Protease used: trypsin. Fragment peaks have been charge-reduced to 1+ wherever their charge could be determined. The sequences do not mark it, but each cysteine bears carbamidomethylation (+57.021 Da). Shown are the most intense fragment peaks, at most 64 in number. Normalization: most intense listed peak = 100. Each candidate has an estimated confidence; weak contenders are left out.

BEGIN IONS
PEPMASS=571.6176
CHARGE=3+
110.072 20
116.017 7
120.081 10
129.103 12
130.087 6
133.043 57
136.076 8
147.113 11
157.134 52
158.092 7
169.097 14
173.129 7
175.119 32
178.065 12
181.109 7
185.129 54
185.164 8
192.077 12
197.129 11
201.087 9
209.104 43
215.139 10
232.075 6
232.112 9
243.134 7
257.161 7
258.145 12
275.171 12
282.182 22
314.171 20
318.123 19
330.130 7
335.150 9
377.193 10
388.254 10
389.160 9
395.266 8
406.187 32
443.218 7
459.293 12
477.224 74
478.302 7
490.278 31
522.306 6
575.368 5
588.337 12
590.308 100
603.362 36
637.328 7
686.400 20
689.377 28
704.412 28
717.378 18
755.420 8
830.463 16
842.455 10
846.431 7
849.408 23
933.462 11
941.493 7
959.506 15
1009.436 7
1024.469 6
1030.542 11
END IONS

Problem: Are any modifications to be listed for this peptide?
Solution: No, nothing to report.

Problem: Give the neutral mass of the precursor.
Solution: From (m/z − 1.00728) × 3 we get 1711.831 Da.

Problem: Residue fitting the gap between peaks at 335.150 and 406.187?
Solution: A difference of 71.037 is observed; it matches alanine (A), residue mass 71.037.

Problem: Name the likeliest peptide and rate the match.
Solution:
* AHPALLTCCVLAACR [secure]

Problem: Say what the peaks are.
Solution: 110.072 [immonium H], 133.043 [immonium C(cam)], 157.134 [internal AL-28], 158.092 [y1-17], 169.097 [internal PA], 175.119 [y1], 181.109 [a2], 185.129 [internal AL], 197.129 [internal LT-18], 209.104 [b2], 215.139 [internal LT], 232.075 [internal AC], 282.182 [internal PAL], 318.123 [y2-17], 335.150 [y2], 377.193 [b4], 389.160 [y3-17], 395.266 [internal PALL], 406.187 [y3], 477.224 [y4], 490.278 [b5], 575.368 [a6], 590.308 [y5], 603.362 [b6], 686.400 [b7-18], 689.377 [y6], 704.412 [b7], 846.431 [b8-18], 849.408 [y7], 1009.436 [y8], 1024.469 [b9]

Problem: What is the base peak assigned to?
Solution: The ion at m/z 590.308 is y5, corresponding to the last 5 residues (LAACR), charge 1+.